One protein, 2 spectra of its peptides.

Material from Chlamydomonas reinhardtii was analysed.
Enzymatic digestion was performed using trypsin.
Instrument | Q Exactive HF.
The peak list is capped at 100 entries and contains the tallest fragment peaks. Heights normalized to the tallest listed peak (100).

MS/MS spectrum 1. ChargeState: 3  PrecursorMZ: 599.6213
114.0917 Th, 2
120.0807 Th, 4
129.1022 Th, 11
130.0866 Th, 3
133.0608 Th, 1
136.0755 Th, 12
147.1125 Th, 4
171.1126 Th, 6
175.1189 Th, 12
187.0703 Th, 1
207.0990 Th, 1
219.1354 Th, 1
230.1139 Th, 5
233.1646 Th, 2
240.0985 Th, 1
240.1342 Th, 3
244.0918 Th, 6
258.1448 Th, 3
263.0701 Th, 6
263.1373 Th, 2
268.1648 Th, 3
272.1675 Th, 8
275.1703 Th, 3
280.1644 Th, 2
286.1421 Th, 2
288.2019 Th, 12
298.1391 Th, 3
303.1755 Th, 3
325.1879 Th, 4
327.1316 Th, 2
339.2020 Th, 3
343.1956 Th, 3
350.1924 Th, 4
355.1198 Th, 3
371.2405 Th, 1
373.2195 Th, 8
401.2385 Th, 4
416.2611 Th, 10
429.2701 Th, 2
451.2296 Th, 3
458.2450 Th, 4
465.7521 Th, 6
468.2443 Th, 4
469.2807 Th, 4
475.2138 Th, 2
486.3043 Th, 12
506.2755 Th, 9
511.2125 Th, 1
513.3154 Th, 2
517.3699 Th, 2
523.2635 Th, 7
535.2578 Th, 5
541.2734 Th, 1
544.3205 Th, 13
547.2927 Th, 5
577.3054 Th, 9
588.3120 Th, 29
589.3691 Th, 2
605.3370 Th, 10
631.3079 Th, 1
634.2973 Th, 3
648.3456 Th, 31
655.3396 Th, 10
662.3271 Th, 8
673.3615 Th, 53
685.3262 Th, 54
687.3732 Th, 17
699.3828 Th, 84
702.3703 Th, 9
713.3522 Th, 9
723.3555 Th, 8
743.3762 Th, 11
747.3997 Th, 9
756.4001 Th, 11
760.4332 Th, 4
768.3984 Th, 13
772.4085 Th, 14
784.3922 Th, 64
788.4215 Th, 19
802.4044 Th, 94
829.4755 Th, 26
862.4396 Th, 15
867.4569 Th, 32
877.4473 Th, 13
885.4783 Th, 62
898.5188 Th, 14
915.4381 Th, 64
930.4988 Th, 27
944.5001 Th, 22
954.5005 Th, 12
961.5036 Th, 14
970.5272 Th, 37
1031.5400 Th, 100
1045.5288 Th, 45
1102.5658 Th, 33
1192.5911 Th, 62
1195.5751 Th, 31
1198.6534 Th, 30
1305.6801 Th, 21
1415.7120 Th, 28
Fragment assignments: imm(F) 120.0807 | y1 175.1189 | b2 263.0701 | y2 303.1755 | internal-TQL-H2O 325.1879 | internal-TQL 343.1956 | y3 416.2611 | y7++ 465.7521 | y8++ 523.2635 | y4 544.3205 | y5 673.3615 | y6-H2O 784.3922 | y6 802.4044 | y7 930.4988 | y8 1045.5288 | y9 1192.5911 | y10 1305.6801 | y11-H2O 1415.7120
Plausible peptides:
* M[+15.9949]DTQLFDKEEQLQR | 0.99
Likely interfering peptide: DGYDVAAPYAR [z=2] - y4 506.2755 | y5 577.3054 | y6 648.3456 | y8 862.4396

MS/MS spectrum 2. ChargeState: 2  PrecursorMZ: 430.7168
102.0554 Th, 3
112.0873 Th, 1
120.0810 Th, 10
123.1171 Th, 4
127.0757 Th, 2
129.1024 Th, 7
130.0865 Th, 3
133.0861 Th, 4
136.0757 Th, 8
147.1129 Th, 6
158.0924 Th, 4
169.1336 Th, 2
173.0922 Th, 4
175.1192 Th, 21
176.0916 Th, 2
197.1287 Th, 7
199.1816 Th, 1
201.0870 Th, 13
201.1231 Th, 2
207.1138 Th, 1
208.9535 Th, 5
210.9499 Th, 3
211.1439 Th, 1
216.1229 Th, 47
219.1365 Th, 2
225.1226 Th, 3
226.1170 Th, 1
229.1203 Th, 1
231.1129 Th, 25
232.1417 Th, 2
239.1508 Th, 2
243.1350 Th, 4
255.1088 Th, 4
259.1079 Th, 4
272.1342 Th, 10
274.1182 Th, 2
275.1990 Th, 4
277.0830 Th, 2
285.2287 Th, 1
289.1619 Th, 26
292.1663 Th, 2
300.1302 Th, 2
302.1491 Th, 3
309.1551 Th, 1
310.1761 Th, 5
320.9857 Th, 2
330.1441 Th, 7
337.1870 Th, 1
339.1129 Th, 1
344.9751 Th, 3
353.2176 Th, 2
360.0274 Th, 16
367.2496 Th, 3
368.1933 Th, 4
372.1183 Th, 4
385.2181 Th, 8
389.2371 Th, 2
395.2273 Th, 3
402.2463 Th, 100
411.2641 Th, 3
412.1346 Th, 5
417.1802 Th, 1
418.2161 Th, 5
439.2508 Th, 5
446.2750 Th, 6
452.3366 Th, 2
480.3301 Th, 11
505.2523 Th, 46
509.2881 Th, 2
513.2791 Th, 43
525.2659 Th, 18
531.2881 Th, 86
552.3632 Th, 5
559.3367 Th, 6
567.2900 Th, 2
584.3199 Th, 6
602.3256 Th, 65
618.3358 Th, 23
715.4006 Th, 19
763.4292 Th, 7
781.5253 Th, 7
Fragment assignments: imm(E) 102.0554 | imm(R-NH3) 112.0873 | imm(F) 120.0810 | y1-NH3 158.0924 | internal-AE-CO 173.0922 | y1 175.1192 | internal-AE 201.0870 | internal-EL-H2O 225.1226 | a2 231.1129 | internal-EL 243.1350 | b2 259.1079 | y2-NH3 272.1342 | y2 289.1619 | a3 302.1491 | b3 330.1441 | y3-NH3 385.2181 | y3 402.2463 | y4-H2O 513.2791 | y4 531.2881 | y5-H2O 584.3199 | y5 602.3256
Plausible peptides:
* [-17.0265]-QFAELNR | 0.99

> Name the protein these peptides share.
Sigma 54 modulation/S30EA ribosomal protein C-terminal domain-containing protein (CHLRE_05g237450v5, A0A2K3DSW0).

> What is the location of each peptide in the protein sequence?
MDTQLFDKEEQLQR (201-214), QFAELNR (215-221).

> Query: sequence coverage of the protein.
21 of the 285 residues, or 7%.